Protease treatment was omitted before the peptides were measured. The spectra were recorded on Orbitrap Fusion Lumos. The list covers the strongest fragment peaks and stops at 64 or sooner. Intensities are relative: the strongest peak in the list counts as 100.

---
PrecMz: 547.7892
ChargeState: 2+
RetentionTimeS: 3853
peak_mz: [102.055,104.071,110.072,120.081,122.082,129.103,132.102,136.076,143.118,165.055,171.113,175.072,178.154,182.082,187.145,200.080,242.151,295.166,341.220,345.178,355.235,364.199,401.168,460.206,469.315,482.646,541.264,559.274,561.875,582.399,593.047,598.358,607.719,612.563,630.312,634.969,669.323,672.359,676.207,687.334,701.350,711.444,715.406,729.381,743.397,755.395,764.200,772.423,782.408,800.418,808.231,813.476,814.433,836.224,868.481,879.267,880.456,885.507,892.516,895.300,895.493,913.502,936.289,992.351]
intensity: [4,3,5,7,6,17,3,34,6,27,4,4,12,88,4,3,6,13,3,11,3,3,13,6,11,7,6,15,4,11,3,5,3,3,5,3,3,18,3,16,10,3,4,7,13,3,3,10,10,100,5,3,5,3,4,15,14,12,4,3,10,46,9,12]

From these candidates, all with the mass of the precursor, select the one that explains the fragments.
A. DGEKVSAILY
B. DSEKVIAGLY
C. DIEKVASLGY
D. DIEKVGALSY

The peptide is DSEKVIAGLY (B). Matched ions (b and y): 5 for A, 9 for B, 3 for C and 2 for D.

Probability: 99%
Ion assignments: 102.055 = imm(E) | 136.076 = imm(Y) | 143.118 = int(GL-28) | 171.113 = int(GL) | 175.072 = a2 | 182.082 = y1 | 242.151 = int(IAG) | 295.166 = y2 | 341.220 = int(VIAG) | 345.178 = int(SEK) | 355.235 = int(IAGL) | 460.206 = b4 | 541.264 = b5-18 | 559.274 = b5 | 672.359 = b6 | 715.406 = a7 | 743.397 = b7 | 772.423 = a8 | 782.408 = b8-18 | 800.418 = b8 | 885.507 = a9 | 892.516 = y8 | 895.493 = b9-18 | 913.502 = b9